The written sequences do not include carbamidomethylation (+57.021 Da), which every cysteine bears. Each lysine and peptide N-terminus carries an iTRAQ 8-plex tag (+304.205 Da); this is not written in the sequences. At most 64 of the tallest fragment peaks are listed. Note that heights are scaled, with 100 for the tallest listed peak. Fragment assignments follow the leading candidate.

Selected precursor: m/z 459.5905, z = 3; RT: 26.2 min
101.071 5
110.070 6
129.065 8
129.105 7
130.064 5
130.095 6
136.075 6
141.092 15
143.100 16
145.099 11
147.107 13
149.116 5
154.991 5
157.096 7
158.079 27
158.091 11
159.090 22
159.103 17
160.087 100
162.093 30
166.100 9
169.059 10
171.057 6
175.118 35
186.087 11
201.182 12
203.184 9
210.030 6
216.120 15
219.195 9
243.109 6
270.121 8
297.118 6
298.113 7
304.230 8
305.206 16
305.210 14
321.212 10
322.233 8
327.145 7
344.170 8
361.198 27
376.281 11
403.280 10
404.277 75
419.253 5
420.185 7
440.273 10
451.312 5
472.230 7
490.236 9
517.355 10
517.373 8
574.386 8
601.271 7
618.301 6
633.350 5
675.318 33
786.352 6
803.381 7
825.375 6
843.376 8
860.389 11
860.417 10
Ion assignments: imm Q 101.071, y1-NH3 158.091, imm W 159.090, y1 175.118, internal GQG 243.109, intact tag 305.210, y2-NH3 344.170, y2 361.198, a1 376.281, b1 404.277, y3-H2O 472.230, y3 490.236, b2 517.373, b3 574.386, y4-NH3 601.271, y4 618.301, y5 675.318, y6-NH3 786.352, y6 803.381, y7-NH3 843.376, y7 860.389
Matches:
  VLGQGQEWR	firm, 99%
Modified residues: only the fixed ones
Chemical formula: C54[13C]7H97N18[15N]O17
Calculated monoisotopic mass: 1375.7515 Da
Precursor mass error: -1.3 ppm
Backbone bonds with an ion: 8 of 8
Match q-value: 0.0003
Protein match: Procollagen-lysine,2-oxoglutarate 5-dioxygenase 2 (Plod2, Q9R0B9)
Location: 68-76
Organism: Mus musculus
Observed mass: 1375.750 Da
Order taken from the database: none

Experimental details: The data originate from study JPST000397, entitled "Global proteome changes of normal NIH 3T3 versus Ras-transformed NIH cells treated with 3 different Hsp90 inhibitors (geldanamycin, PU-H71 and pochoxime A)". This sample is of Mus musculus origin. Experimental condition: material: cultured fibroblast cells; time: 24 h treatment; medium: DMEM with 10% fetal bovine serum; mixed in run: normal NIH-3T3 and Ras-transformed NIH-3T3 cells treated with vehicle (DMSO), geldanamycin, PU-H71 or pochoxime A. Enzyme used for proteolysis: trypsin. Instrument of acquisition: TripleTOF 5600.